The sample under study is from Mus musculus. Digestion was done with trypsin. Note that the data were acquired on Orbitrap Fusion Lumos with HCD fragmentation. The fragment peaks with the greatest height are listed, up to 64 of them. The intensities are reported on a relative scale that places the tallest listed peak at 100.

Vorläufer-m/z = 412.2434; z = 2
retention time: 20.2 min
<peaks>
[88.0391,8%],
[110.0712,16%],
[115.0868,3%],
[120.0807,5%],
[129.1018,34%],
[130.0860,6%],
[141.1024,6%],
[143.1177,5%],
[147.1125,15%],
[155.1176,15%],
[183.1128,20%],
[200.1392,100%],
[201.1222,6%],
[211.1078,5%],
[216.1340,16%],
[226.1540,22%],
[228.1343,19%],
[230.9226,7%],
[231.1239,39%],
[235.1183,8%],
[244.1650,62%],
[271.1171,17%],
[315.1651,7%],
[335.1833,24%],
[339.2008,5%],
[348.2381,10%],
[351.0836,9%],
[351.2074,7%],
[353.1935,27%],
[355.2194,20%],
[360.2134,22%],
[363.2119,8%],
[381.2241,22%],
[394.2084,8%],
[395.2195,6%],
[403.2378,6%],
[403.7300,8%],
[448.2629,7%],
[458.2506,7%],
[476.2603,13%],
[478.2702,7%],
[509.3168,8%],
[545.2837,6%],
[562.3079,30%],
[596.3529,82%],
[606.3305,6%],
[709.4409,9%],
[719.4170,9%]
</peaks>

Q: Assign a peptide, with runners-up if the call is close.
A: NLSKHPK [confident, 99%]

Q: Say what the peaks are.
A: 110.0712 [imm H], 129.1018 [y1-H2O], 130.0860 [y1-NH3], 147.1125 [y1], 183.1128 [internal LS-H2O], 200.1392 [a2], 201.1222 [internal LS], 211.1078 [b2-NH3], 216.1340 [internal SK], 226.1540 [y2-H2O], 228.1343 [b2], 235.1183 [internal HP], 244.1650 [y2], 315.1651 [b3], 335.1833 [internal SKH-H2O], 353.1935 [internal SKH], 355.2194 [y6^2], 363.2119 [y3-H2O], 381.2241 [y3], 403.2378 [precursor-H2O^2], 403.7300 [precursor-NH3^2], 509.3168 [y4], 562.3079 [b5-H2O], 596.3529 [y5], 709.4409 [y6]

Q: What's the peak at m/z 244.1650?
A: The peak at m/z 244.1650 is the ion y2, which here means the last 2 residues (PK), charge 1+.